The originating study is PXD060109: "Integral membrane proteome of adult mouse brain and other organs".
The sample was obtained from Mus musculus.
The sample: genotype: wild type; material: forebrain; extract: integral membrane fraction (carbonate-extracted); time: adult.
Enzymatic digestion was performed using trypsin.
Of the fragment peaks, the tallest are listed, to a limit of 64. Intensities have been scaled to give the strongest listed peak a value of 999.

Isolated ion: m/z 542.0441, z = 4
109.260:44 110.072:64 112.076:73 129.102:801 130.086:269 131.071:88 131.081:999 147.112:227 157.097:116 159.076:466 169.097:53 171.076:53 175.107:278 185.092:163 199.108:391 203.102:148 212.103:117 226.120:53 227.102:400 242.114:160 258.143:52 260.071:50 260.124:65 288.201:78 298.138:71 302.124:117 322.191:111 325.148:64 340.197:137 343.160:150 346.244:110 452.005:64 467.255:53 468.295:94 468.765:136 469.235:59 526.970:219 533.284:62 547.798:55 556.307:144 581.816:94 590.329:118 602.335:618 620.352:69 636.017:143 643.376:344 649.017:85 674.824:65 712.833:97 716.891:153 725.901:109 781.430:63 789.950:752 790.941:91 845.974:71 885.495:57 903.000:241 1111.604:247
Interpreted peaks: 147.112 y1 +K; 346.244 y3 +AK; 643.376 y6 +PAE; 322.191 y6^2+; 1111.604 y10; 556.307 y10^2+; 620.352 y11^2+ +K; 789.950 y14^2+ +PNK; 526.970 y14^3+; 903.000 y16^2+ +PE; 602.335 y16^3+; 636.017 y17^3+ +T; 159.076 b2 +SA; 260.124 b3 +T; 129.102 y1-18; 130.086 y1-17; 547.798 y10-17^2+; 781.430 y14-17^2+; 242.114 b3-18; 343.160 b4-18; 131.081 a2; 169.097 internal-PA; 175.107 internal-TT-28; 185.092 internal-TT-18; 199.108 internal-TP; 203.102 internal-TT; 212.103 internal-PN; 227.102 internal-PE; 298.138 internal-PAE; 340.197 internal-PNK; 468.295 internal-PNKK
Ranking:
* SATTPEPNKKPENKPAEAKK (strong)
Mods: none
Calculated mass: 2164.1488 Da
Precursor mass error: -0.7 ppm
Share of listed intensity explained: 79%
Residues the ladder does not order: S1-A2, P5-E6, P7-K9, P11-K14, P15-E17, A18-K19